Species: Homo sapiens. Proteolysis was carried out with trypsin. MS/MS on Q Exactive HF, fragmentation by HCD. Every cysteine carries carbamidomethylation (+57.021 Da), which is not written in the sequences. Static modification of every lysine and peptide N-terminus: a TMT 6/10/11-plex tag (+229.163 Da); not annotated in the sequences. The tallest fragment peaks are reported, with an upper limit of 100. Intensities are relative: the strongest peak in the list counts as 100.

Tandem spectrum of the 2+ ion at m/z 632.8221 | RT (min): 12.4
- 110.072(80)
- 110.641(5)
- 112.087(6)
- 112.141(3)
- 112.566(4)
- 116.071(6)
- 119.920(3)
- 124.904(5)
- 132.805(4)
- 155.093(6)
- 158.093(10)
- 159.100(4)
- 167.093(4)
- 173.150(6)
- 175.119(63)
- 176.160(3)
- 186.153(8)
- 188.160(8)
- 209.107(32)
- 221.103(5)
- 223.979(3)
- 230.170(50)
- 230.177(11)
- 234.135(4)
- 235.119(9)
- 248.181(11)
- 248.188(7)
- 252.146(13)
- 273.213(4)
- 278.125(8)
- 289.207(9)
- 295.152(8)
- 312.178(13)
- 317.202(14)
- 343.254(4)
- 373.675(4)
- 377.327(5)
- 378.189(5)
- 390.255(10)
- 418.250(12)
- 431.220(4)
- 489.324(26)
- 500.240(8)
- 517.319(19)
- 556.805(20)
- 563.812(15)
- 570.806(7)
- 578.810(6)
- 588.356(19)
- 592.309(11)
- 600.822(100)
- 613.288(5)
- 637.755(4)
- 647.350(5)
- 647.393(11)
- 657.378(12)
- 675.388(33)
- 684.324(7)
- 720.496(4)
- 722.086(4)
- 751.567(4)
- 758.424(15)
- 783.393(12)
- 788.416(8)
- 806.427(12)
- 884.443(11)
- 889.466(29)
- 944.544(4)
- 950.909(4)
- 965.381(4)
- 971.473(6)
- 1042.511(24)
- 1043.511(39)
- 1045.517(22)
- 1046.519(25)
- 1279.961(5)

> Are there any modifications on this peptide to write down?
Yes. The peptide carries the following: oxidation on M7.

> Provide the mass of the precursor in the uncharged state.
Result 1263.630 Da; calc: (m/z − 1.00728) × 2.

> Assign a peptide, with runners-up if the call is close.
STVASMM(+15.99)HR (prob. 0.98)

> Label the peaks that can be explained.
{"Imm-H": 110.07, "Imm-R-NH3": 112.09, "y1-NH3": 158.09, "y1": 175.12, "whole tag": 230.17, "a1": 289.21, "y2-NH3": 295.15, "y2": 312.18, "b1": 317.20, "a2": 390.26, "b2": 418.25, "a3": 489.32, "b3": 517.32, "b4": 588.36, "p-CH4SO^2": 600.82, "y5-CH4SO": 613.29, "a5": 647.39, "b5-H2O": 657.38, "b5": 675.39, "y6-CH4SO": 684.32, "y7-CH4SO": 783.39, "b6-H2O": 788.42, "b6": 806.43, "y8-CH4SO": 884.44, "b7-CH4SO": 889.47}

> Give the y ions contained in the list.
y1 and y2.